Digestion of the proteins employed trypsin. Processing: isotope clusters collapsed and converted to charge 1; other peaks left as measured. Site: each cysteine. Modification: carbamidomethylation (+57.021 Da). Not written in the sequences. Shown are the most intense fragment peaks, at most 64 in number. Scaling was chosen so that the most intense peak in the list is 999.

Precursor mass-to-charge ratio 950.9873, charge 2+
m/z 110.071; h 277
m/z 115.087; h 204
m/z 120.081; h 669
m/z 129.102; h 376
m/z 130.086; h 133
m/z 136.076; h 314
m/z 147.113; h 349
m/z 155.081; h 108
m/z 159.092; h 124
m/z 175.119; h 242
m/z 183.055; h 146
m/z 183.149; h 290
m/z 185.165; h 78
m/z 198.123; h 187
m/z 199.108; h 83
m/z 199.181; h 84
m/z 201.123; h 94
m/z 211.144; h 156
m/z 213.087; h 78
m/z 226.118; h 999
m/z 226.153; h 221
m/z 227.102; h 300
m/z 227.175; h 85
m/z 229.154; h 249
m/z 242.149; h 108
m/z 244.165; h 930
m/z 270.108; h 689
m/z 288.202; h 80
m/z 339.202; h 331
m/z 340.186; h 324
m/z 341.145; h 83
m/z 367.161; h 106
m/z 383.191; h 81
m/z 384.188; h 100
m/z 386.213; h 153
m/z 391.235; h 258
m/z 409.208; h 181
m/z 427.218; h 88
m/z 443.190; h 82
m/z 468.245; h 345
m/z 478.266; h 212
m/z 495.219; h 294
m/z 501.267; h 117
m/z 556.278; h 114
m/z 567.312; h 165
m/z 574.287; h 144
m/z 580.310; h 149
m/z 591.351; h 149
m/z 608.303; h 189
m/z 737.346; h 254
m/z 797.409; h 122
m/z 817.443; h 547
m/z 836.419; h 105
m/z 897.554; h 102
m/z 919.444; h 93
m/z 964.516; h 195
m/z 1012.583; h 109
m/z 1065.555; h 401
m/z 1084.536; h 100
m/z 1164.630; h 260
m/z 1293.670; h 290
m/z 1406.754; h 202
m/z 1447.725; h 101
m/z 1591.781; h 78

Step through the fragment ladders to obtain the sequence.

The precursor has m/z 950.9873 and charge 2+, which gives a neutral mass of 1899.960 Da.

Start at 19.018 (water plus a proton) and follow the y series from the C-terminus:
y1 147.113: +128.095 = K
y2 244.165: +97.052 = P
y3 391.235: +147.070 = F
y4 478.266: +87.031 = S
y5 591.351: +113.085 = L/I
y7 817.443: +226.092 = a gap consistent with E + P
y8 964.516: +147.073 = F
y9 1065.555: +101.039 = T
y10 1164.630: +99.075 = V
y11 1293.670: +129.040 = E
y12 1406.754: +113.084 = L/I
From the last y ion up to MH+: 494.21 = unidentified residues

The b-ion series, read from the N-terminus, with a start of 1.007 (one proton):
b2 155.081: +154.074 = a gap consistent with G + P
b3 270.108: +115.027 = D
b4 367.161: +97.053 = P
b5 495.219: +128.058 = Q
b6 608.303: +113.084 = L/I
b7 737.346: +129.043 = E
b8 836.419: +99.073 = V
b10 1084.536: +248.117 = a gap consistent with F + T

Result: <gap 154.074>DPQLEVTF<gap 226.092>LSFPK, incomplete where a mass is shown. Leu and Ile weigh the same, so both are written L.

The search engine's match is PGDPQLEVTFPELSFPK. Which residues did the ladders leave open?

PG accounts for the 154.074 gap (calc. 154.074).
PE accounts for the 226.092 gap (calc. 226.095).
Calculated mass 1899.962 Da; observed 1899.960 Da.

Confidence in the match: very strong
Peak identities:
120.081	Imm-F
129.102	y1-18
130.086	y1-17
147.113	y1
155.081	b2
198.123	int PQ-28
199.108	int PE-28
201.123	int VT
213.087	int DP
226.118	int PQ
226.153	y2-18
227.102	int PE
242.149	int QL
244.165	y2
270.108	b3
339.202	int PQL
340.186	int PEL
341.145	int DPQ
367.161	b4
391.235	y3
427.218	int PELS
468.245	int PQLE
478.266	y4
495.219	b5
567.312	int PQLEV
574.287	int PELSF
580.310	a6
591.351	y5
608.303	b6
737.346	b7
817.443	y7
836.419	b8
919.444	b9-18
964.516	y8
1065.555	y9
1084.536	b10
1164.630	y10
1293.670	y11
1406.754	y12